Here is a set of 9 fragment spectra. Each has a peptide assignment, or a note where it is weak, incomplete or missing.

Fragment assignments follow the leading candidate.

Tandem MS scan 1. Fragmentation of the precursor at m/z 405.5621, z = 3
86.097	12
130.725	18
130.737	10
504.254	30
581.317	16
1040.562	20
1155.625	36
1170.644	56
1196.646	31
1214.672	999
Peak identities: 504.254: y5 | 1040.562: b10 | 581.317: b5-NH3 | 1214.672: parent | 86.097: immonium L/I
Call: RRSPTLGASNR
How sure: 60%
Next best: none

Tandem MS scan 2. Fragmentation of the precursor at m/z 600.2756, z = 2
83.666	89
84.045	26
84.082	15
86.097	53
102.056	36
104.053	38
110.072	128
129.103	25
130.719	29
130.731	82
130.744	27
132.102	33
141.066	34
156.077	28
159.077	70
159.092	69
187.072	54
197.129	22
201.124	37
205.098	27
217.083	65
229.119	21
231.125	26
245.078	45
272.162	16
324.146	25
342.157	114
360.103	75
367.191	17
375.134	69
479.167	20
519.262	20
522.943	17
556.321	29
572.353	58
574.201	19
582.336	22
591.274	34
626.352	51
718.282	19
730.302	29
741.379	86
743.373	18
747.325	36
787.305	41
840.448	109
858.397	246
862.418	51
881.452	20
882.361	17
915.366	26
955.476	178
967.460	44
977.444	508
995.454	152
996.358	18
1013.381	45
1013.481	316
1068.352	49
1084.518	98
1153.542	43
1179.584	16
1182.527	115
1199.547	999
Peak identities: 205.098: y1 +W | 342.157: y2 +H | 626.352: y4 +RK | 741.379: y5 +D | 840.448: y6 +V | 955.476: y7 +D | 1084.518: y8 +E | 245.078: b2 +DE | 360.103: b3 +D | 574.201: b5 +VD | 730.302: b6 +R | 858.397: b7 +K | 995.454: b8 +H | 324.146: y2-H2O | 977.444: b8-H2O | 217.083: a2 | 967.460: a8 | 591.274: parent-H2O^2 | 1199.547: parent | 84.045: immonium E-H2O | 84.082: immonium K-NH3 | 102.056: immonium E | 110.072: immonium H | 159.092: immonium W
Call: DEDVDRKHW
How sure: 99%
Next best: none

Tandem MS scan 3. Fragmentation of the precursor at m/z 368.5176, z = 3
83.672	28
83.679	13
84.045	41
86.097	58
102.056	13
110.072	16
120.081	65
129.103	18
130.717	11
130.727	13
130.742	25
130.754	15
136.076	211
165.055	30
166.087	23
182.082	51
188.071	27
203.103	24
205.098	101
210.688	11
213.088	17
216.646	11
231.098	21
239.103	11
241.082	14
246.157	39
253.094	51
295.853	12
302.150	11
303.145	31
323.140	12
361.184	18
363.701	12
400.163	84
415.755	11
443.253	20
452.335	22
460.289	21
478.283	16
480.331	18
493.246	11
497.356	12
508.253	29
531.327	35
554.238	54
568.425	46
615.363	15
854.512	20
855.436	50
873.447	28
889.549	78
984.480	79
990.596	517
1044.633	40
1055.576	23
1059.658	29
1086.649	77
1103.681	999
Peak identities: 166.087: y1 +F | 303.145: y2 +H | 615.363: y5 +ALK | 873.447: y7 +EE | 231.098: b2 +TE | 363.701: y6-H2O^2 | 855.436: y7-H2O | 984.480: y8-H2O | 213.088: b2-H2O | 203.103: a2 | 84.045: immonium E-H2O | 86.097: immonium L/I | 102.056: immonium E | 110.072: immonium H | 120.081: immonium F
Call: TEEEALKHF
How sure: 90%
Next best: none

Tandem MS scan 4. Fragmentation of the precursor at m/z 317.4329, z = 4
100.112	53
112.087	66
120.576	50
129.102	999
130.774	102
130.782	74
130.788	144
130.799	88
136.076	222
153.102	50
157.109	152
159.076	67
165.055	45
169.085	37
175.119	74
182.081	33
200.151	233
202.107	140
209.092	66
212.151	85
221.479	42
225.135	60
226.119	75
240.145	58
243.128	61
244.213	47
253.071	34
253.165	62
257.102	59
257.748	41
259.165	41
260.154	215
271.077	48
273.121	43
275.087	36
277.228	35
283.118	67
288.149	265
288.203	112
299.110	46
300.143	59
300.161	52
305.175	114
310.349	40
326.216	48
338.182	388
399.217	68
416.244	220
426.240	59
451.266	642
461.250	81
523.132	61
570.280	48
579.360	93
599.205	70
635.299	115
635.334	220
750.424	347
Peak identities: 182.081: y1 +Y | 338.182: y2 +R | 451.266: y3 +I | 579.360: y4 +K | 750.424: y6 +GN | 426.240: y7^2 +T | 288.149: b2 +RM | 416.244: b3 +K | 399.217: b3-NH3 | 260.154: a2 | 273.121: int TGN | 112.087: immonium R-NH3 | 136.076: immonium Y
Call: RMKTGNKIRY
How sure: 99%
Next best: none

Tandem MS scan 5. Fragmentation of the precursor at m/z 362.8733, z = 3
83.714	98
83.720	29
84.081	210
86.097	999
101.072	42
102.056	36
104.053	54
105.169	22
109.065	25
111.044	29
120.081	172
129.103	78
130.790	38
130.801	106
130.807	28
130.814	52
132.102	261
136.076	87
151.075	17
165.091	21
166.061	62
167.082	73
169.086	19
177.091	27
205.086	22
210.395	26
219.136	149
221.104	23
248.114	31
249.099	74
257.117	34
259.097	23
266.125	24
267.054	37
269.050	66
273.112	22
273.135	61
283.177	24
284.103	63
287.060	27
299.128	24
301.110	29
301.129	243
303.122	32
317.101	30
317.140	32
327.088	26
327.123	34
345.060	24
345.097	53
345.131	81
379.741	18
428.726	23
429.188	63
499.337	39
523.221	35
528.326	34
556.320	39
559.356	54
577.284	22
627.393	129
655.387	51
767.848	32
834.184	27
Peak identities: 132.102: y1 +L | 559.356: y5 | 301.129: b2 +YH | 429.188: b3 +Q | 428.726: b7^2 | 273.135: a2 | 266.125: int HQ | 86.097: immonium L/I | 101.072: immonium Q | 136.076: immonium Y
Call: YHQVTRAVL
How sure: 99%
Next best: none

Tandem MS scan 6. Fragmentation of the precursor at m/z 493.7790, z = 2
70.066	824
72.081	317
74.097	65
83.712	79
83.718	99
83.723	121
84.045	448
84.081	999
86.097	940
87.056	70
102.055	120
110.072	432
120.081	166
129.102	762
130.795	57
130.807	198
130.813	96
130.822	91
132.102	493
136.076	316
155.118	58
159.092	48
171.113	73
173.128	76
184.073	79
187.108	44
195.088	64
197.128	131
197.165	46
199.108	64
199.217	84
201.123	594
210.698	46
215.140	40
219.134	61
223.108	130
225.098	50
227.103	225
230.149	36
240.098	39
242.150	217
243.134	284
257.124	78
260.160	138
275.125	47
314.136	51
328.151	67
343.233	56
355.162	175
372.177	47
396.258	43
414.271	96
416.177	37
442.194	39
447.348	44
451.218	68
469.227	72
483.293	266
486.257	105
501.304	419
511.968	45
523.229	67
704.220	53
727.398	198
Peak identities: 132.102: y1 +L | 260.160: y2 +Q | 486.257: y4 +PE | 230.149: b2 +KT | 343.233: b3 +L | 414.271: b4 +A | 501.304: b5 +S | 727.398: b7 +PE | 243.134: y2-NH3 | 372.177: y3-NH3 | 469.227: y4-NH3 | 396.258: b4-H2O | 483.293: b5-H2O | 242.150: b5-H2O^2 | 314.136: int SPE | 355.162: int PEQ | 442.194: int SPEQ | 70.066: immonium P | 84.045: immonium E-H2O | 84.081: immonium K-NH3 | 86.097: immonium L/I | 102.055: immonium E
Call: KTLASPEQL
How sure: 99%
Next best: none

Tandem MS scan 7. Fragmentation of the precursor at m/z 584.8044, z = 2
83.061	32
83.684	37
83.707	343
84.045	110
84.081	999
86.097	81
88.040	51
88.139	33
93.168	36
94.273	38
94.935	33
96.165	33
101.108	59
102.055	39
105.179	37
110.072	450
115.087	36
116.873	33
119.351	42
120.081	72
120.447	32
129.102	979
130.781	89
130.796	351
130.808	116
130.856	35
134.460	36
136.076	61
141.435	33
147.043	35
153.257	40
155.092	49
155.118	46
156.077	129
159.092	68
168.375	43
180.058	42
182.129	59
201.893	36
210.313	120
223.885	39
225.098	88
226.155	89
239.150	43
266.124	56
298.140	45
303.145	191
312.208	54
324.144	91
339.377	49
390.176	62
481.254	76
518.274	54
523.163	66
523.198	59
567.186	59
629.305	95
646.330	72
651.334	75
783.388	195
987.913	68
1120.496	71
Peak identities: 303.145: y2 +HF | 390.176: y3 +S | 518.274: y4 +K | 646.330: y5 +Q | 783.388: y6 +H | 651.334: b5 | 629.305: y5-NH3 | 182.129: b2-H2O | 101.108: a1 | 481.254: int HQKS | 84.045: immonium Q-NH3 | 84.081: immonium K-NH3 | 110.072: immonium H | 120.081: immonium F | 159.092: immonium W
Call: KAWHQKSHF
How sure: 99%
Next best: none

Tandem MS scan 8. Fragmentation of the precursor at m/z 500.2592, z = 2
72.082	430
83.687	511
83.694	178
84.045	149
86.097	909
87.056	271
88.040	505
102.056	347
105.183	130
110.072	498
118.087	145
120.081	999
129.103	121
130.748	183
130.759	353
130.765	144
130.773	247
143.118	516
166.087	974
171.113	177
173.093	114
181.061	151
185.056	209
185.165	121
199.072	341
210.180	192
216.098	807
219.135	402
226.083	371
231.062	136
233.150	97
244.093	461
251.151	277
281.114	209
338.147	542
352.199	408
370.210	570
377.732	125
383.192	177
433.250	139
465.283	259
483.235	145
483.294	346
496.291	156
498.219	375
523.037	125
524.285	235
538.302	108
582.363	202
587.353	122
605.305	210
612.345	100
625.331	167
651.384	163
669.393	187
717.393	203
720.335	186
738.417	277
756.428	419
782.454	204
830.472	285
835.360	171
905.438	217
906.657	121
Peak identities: 233.150: y2 +TL | 370.210: y3 +H | 483.294: y4 +L | 582.363: y5 +V | 669.393: y6 +S | 756.428: y7 +S | 244.093: b2 +NE | 352.199: y3-H2O | 465.283: y4-H2O | 651.384: y6-H2O | 738.417: y7-H2O | 226.083: b2-H2O | 87.056: a1 | 216.098: a2 | 72.082: immonium V | 84.045: immonium E-H2O | 86.097: immonium L/I | 102.056: immonium E | 110.072: immonium H
Call: NESSVLHTL
How sure: 99%
Next best: none

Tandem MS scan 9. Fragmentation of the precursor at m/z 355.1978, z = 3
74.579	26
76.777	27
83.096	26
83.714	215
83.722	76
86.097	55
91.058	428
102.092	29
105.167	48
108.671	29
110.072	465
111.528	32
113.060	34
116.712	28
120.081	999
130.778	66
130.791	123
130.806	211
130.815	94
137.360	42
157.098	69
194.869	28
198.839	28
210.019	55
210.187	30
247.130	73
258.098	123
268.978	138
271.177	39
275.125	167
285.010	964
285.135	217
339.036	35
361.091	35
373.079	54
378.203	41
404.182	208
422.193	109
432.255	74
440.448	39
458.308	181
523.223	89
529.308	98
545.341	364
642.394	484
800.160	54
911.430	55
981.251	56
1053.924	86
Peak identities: 458.308: y4 | 545.341: y5 +S | 642.394: y6 +P | 285.135: b2 +FH | 422.193: b3 +H | 271.177: y2-NH3 | 404.182: b3-H2O | 247.130: int HH-CO | 275.125: int HH | 86.097: immonium L/I | 110.072: immonium H | 120.081: immonium F
Call: FHHPSAVRL
How sure: 99%
Next best: none

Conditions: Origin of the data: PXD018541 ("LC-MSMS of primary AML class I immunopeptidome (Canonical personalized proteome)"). The sample analysed here came from Homo sapiens. The peptides were not produced by a protease digestion step. Data were collected on Q Exactive HF.